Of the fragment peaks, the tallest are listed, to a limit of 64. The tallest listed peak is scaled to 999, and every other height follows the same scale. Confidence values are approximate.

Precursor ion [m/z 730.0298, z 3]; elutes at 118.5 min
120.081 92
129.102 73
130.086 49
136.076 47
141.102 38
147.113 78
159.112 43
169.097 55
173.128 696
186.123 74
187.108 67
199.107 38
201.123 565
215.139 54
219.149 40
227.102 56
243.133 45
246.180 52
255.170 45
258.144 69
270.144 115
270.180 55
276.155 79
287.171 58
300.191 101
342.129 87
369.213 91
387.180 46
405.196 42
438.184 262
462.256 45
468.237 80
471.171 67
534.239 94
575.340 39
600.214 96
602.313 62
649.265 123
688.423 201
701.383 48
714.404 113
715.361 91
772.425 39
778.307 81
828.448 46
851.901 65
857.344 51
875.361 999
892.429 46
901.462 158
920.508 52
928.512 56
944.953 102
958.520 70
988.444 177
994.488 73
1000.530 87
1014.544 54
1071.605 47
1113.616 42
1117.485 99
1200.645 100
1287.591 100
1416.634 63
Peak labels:
* 147.113 = y1
* 276.155 = y2
* 405.196 = y3
* 534.239 = y4
* 649.265 = y5
* 778.307 = y6
* 875.361 = y7
* 438.184 = y7++
* 988.444 = y8
* 1117.485 = y9
* 1287.591 = y11
* 1416.634 = y12
* 258.144 = b2
* 958.520 = b9
* 1071.605 = b10
* 1200.645 = b11
* 129.102 = y1-H2O
* 130.086 = y1-NH3
* 857.344 = y7-H2O
* 300.191 = int. LVS
* 342.129 = int. PED
* 471.171 = int. PEDE
* 600.214 = int. PEDEE
Possible sequences:
1. [Carbamyl]-TLVSVTKEGLELPEDEEEK (0.98)
Monoisotopic mass: 2187.0794 Da | Precursor error: -5.4 ppm | Share of listed intensity explained: 44% | Cleavages seen: 13 of 18 | Source protein: Heat shock protein HSP 90-alpha (HSP90AA1, P07900) | Location: 540-558 | Species: Homo sapiens | Order not shown by the fragments: T1-L2, V3-K7

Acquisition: Species of origin: Homo sapiens. Recorded for this sample: run type: fraction series; strain: HEK293; material: cells; dose: 250 µg peptide; fraction: 02. Cleaved with trypsin. The method of fragmentation was HCD.